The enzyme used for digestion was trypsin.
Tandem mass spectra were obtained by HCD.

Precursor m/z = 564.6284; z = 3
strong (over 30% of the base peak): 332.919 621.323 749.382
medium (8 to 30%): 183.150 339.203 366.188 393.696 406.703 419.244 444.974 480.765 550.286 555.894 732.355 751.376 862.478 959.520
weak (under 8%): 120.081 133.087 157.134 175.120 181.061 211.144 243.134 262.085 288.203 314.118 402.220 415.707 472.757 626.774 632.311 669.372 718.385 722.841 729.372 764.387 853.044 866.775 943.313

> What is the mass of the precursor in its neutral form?
1690.863 Da, calculated as (m/z − 1.00728) × 3.

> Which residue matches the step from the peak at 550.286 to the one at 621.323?
The residue mass of alanine (A) is 71.037, which matches the gap of 71.037.

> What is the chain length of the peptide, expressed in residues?
Length: 14 residues.

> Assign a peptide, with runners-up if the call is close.
NM(+15.99)KELTPLQAMMLR
Match probability: 0.99
Competing matches: none in contention

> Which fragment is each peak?
175.120: y1; 288.203: y2; 419.244: y3; 550.286: y4; 621.323: y5; 749.382: y6; 862.478: y7; 959.520: y8; 262.085: b2; 632.311: b5; 415.707: b7++; 402.220: y3-NH3; 732.355: y6-NH3; 406.703: b7-H2O++; 183.150: int(PL-CO); 211.144: int(PL); 243.134: int(EL); 339.203: int(PLQ)

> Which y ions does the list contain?
y1, y2, y3, y4, y5, y6, y7 and y8.

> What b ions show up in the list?
b2, b5 and b7.